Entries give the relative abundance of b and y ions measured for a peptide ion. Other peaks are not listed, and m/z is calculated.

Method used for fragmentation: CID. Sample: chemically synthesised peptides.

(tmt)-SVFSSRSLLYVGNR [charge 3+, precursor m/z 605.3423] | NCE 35
175.119 / 43 = y(1), 289.162 / 43 = y(2), 317.202 / 86 = b(1), 346.183 / 128 = y(3), 416.271 / 128 = b(2), 417.745 / 43 = y(7)^2+,
445.252 / 228 = y(4), 447.256 / 271 = b(6)^2+, 461.261 / 29 = y(8)^2+, 490.772 / 100 = b(7)^2+, 539.312 / 71 = y(9)^2+, 547.314 / 257 = b(8)^2+,
563.339 / 214 = b(3), 582.828 / 71 = y(10)^2+, 608.315 / 171 = y(5), 626.344 / 57 = y(11)^2+, 650.371 / 171 = b(4), 685.388 / 799 = b(10)^2+,
699.878 / 157 = y(12)^2+, 721.399 / 428 = y(6), 734.922 / 571 = b(11)^2+, 737.403 / 128 = b(5), 749.412 / 214 = y(13)^2+, 763.432 / 371 = b(12)^2+,
820.454 / 999 = b(13)^2+, 834.483 / 185 = y(7), 921.515 / 328 = y(8), 1077.616 / 57 = y(9), 1206.704 / 29 = b(9), 1369.768 / 14 = b(10)

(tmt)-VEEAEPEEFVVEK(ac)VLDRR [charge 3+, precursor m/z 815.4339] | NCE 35
329.239 / 90 = b(1), 331.220 / 460 = y(2), 414.756 / 140 = y(6)^2+, 446.247 / 10 = y(3), 458.281 / 130 = b(2), 528.812 / 10 = y(8)^2+,
559.331 / 50 = y(4), 578.346 / 20 = y(9)^2+, 587.324 / 200 = b(3), 651.880 / 150 = y(10)^2+, 658.361 / 180 = b(4), 716.401 / 110 = y(11)^2+,
780.923 / 30 = y(12)^2+, 787.404 / 999 = b(5), 828.505 / 20 = y(6), 829.449 / 579 = y(13)^2+, 884.456 / 40 = b(6), 893.970 / 140 = y(14)^2+,
929.489 / 310 = y(15)^2+, 943.485 / 70 = b(14)^2+, 957.548 / 20 = y(7), 994.010 / 240 = y(16)^2+, 1000.027 / 20 = b(15)^2+, 1013.499 / 150 = b(7),
1056.616 / 20 = y(8), 1057.541 / 20 = b(16)^2+, 1058.531 / 380 = y(17)^2+, 1135.591 / 380 = b(17)^2+, 1142.542 / 310 = b(8), 1155.684 / 10 = y(9),
1289.610 / 150 = b(9), 1388.678 / 200 = b(10), 1487.747 / 140 = b(11), 1616.789 / 90 = b(12), 1786.895 / 10 = b(13)

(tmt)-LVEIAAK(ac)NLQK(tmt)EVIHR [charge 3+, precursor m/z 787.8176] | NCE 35
312.178 / 110 = y(2), 343.254 / 290 = b(1), 425.262 / 100 = y(3), 442.323 / 190 = b(2), 498.818 / 50 = b(7)^2+, 505.819 / 110 = y(6)^2+,
524.330 / 250 = y(4), 555.840 / 20 = b(8)^2+, 569.848 / 140 = y(7)^2+, 571.365 / 490 = b(3), 612.382 / 80 = b(9)^2+, 626.390 / 100 = y(8)^2+,
653.373 / 140 = y(5), 676.411 / 80 = b(10)^2+, 683.412 / 130 = y(9)^2+, 684.449 / 390 = b(4), 755.486 / 699 = b(5), 768.465 / 490 = y(10)^2+,
803.983 / 170 = y(11)^2+, 826.524 / 260 = b(6), 839.502 / 300 = y(12)^2+, 855.040 / 140 = b(11)^2+, 896.044 / 509 = y(13)^2+, 919.561 / 899 = b(12)^2+,
960.565 / 569 = y(14)^2+, 969.095 / 420 = b(13)^2+, 996.629 / 140 = b(7), 1010.631 / 999 = y(6), 1025.637 / 689 = b(14)^2+, 1094.167 / 539 = b(15)^2+,
1110.672 / 100 = b(8), 1138.689 / 120 = y(7), 1223.756 / 50 = b(9), 1251.773 / 60 = y(8), 1351.815 / 50 = b(10), 1365.816 / 90 = y(9),
1535.922 / 30 = y(10), 1606.959 / 20 = y(11), 1677.996 / 20 = y(12)

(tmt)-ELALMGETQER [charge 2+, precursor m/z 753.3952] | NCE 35
304.162 / 20 = y(2), 331.659 / 250 = y(5)^2+, 359.213 / 669 = b(1), 360.170 / 60 = y(6)^2+, 432.220 / 50 = y(3), 472.297 / 559 = b(2),
533.268 / 719 = y(4), 543.334 / 889 = b(3), 656.418 / 999 = b(4), 662.310 / 70 = y(5), 719.332 / 639 = y(6), 787.459 / 539 = b(5),
844.480 / 240 = b(6), 850.372 / 619 = y(7), 963.456 / 559 = y(8), 973.523 / 709 = b(7), 1034.494 / 639 = y(9), 1074.570 / 150 = b(8),
1147.578 / 619 = y(10), 1202.629 / 110 = b(9), 1331.671 / 310 = b(10)

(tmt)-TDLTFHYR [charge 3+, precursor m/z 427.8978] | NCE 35
175.119 / 50 = y(1), 238.124 / 340 = y(3)^2+, 311.658 / 519 = y(4)^2+, 338.182 / 420 = y(2), 362.182 / 220 = y(5)^2+, 446.245 / 999 = b(2),
472.756 / 100 = b(6)^2+, 475.241 / 819 = y(3), 476.238 / 220 = y(7)^2+, 554.287 / 30 = b(7)^2+, 559.329 / 509 = b(3), 622.310 / 539 = y(4),
660.377 / 390 = b(4), 723.357 / 80 = y(5), 807.445 / 180 = b(5)

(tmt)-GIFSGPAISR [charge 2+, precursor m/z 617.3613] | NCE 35
175.119 / 30 = y(1), 262.151 / 60 = y(2), 287.192 / 380 = b(1), 375.235 / 30 = y(3), 400.276 / 470 = b(2), 446.272 / 10 = y(4),
543.325 / 150 = y(5), 547.344 / 380 = b(3), 600.346 / 270 = y(6), 634.376 / 250 = b(4), 687.378 / 410 = y(7), 691.398 / 699 = b(5),
788.450 / 20 = b(6), 834.447 / 999 = y(8), 859.488 / 969 = b(7), 947.531 / 200 = y(9), 972.572 / 569 = b(8), 1059.604 / 380 = b(9)

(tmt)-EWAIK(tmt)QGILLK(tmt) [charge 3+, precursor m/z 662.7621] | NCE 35
359.213 / 330 = b(1), 376.276 / 509 = y(1), 489.360 / 500 = y(2), 543.839 / 659 = b(5)^2+, 545.292 / 260 = b(2), 602.444 / 719 = y(3),
607.869 / 629 = b(6)^2+, 616.329 / 300 = b(3), 629.437 / 639 = y(7)^2+, 636.379 / 959 = b(7)^2+, 685.979 / 270 = y(8)^2+, 692.921 / 999 = b(8)^2+,
715.528 / 180 = y(4), 721.497 / 539 = y(9)^2+, 729.413 / 270 = b(4), 749.463 / 939 = b(9)^2+, 772.549 / 480 = y(5), 806.005 / 589 = b(10)^2+,
814.537 / 979 = y(10)^2+, 900.608 / 230 = y(6), 1086.671 / 40 = b(5), 1214.730 / 50 = b(6), 1257.866 / 20 = y(7), 1271.751 / 20 = b(7),
1384.835 / 30 = b(8), 1497.919 / 20 = b(9)

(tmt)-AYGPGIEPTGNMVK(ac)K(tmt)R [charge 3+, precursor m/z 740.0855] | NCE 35
301.207 / 130 = b(1), 351.745 / 10 = y(3)^2+, 401.279 / 20 = y(4)^2+, 464.271 / 160 = b(2), 466.799 / 30 = y(5)^2+, 521.292 / 150 = b(3),
523.821 / 20 = y(6)^2+, 532.377 / 20 = y(2), 552.331 / 60 = y(7)^2+, 602.855 / 30 = y(8)^2+, 618.345 / 20 = b(4), 651.382 / 999 = y(9)^2+,
675.366 / 160 = b(5), 702.482 / 50 = y(3), 715.903 / 70 = y(10)^2+, 772.445 / 50 = y(11)^2+, 788.450 / 150 = b(6), 800.956 / 30 = y(12)^2+,
801.551 / 90 = y(4), 849.482 / 340 = y(13)^2+, 877.993 / 360 = y(14)^2+, 917.493 / 480 = b(7), 932.591 / 30 = y(5), 959.525 / 370 = y(15)^2+,
1014.546 / 30 = b(8), 1022.569 / 130 = b(15)^2+, 1046.634 / 60 = y(6), 1103.656 / 40 = y(7), 1115.593 / 10 = b(9), 1172.615 / 10 = b(10),
1204.703 / 20 = y(8), 1286.658 / 20 = b(11), 1301.756 / 100 = y(9), 1430.799 / 20 = y(10)

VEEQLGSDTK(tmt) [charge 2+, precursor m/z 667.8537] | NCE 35
229.118 / 40 = b(2), 358.161 / 50 = b(3), 368.706 / 40 = y(5)^2+, 376.276 / 200 = y(1), 425.248 / 50 = y(6)^2+, 477.323 / 240 = y(2),
486.219 / 90 = b(4), 489.277 / 60 = y(7)^2+, 553.798 / 120 = y(8)^2+, 592.350 / 230 = y(3), 599.304 / 400 = b(5), 618.319 / 40 = y(9)^2+,
656.325 / 80 = b(6), 679.382 / 230 = y(4), 736.404 / 999 = y(5), 743.357 / 80 = b(7), 849.488 / 270 = y(6), 858.384 / 90 = b(8),
959.432 / 80 = b(9), 977.547 / 60 = y(7), 1106.589 / 30 = y(8)